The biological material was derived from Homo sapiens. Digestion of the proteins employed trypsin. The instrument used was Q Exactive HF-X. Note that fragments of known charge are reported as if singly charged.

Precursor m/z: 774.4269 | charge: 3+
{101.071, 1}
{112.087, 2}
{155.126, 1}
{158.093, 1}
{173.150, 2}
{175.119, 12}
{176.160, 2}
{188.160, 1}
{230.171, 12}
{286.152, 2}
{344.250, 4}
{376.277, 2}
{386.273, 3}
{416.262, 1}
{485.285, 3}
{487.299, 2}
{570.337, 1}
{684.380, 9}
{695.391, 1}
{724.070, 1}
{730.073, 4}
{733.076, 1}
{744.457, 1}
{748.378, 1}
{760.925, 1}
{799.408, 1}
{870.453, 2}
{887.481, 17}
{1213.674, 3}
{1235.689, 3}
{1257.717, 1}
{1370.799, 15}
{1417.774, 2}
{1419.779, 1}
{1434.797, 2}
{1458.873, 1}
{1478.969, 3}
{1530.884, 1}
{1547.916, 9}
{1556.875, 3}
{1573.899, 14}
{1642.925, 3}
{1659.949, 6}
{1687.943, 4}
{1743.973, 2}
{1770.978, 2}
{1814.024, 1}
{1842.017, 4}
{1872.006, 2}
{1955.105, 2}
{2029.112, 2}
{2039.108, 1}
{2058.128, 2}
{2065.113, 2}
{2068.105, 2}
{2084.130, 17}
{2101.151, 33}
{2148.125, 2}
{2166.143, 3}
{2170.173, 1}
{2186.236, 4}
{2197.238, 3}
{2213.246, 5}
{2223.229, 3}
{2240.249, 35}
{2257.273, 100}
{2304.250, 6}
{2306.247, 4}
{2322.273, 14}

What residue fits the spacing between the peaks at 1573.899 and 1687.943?
The difference is 114.044, which corresponds to asparagine (N), residue mass 114.043.

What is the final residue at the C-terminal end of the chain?
Arginine, i.e. R.

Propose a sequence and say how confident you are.
  (tmt)-RETGVDLTK(tmt)DNM(ox)ALQR (confidence 0.99)

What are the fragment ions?
y1+ 175.12 | y3+ 416.26 | y4+ 487.30 | y6+ 748.38 | y10+ 1434.80 | b1+ 386.27 | b6+ 887.48 | b9+ 1458.87 | b10+ 1573.90 | b11+ 1687.94 | y1-NH3+ 158.09 | y2-NH3+ 286.15 | y5-CH4SO+ 570.34 | y6-CH4SO+ 684.38 | y7-CH4SO+ 799.41 | y9-CH4SO+ 1257.72 | y10-CH4SO+ 1370.80 | y10-NH3+ 1417.77 | y15-CH4SO+ 1872.01 | b6-NH3+ 870.45 | b10-NH3+ 1556.88 | b12-CH4SO+ 1770.98 | b13-CH4SO+ 1842.02 | b14-CH4SO+ 1955.11 | a11+ 1659.95 | imm. Q 101.07 | imm. R-NH3 112.09 | cleaved tag 230.17

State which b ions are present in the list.
b1, b6, b9, b10 and b11.

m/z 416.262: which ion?
Peak at m/z 416.262, assigned y3+: the last 3 residues (LQR), charge 1+.

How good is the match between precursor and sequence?
The m/z should be 774.4264 in theory, so the error is +0.6 ppm.